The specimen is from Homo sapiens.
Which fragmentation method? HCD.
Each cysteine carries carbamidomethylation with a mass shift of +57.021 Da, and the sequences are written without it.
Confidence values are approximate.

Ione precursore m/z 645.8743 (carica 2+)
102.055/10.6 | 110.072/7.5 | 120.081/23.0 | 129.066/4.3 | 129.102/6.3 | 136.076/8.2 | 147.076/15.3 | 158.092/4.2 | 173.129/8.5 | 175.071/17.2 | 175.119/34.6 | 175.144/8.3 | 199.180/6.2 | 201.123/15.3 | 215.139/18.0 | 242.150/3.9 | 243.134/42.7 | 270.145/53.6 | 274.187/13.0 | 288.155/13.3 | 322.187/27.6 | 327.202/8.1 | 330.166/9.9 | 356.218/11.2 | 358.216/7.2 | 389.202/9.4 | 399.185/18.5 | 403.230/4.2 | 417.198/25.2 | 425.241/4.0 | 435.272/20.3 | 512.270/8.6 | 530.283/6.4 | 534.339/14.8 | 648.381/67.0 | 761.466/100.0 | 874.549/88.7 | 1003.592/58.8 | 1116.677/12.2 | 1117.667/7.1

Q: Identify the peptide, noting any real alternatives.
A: {"SSLELLNVLFR": 0.99}

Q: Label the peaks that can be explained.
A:
175.119: y1
322.187: y2
435.272: y3
534.339: y4
648.381: y5
761.466: y6
874.549: y7
1003.592: y8
1116.677: y9
175.071: b2
288.155: b3
417.198: b4
530.283: b5
158.092: y1-17
270.145: b3-18
399.185: b4-18
512.270: b5-18
147.076: a2
389.202: a4
173.129: int SL-28
201.123: int SL
215.139: int LE-28
243.134: int LE
327.202: int LNV
330.166: int SLE
356.218: int LEL
102.055: Imm-E
120.081: Imm-F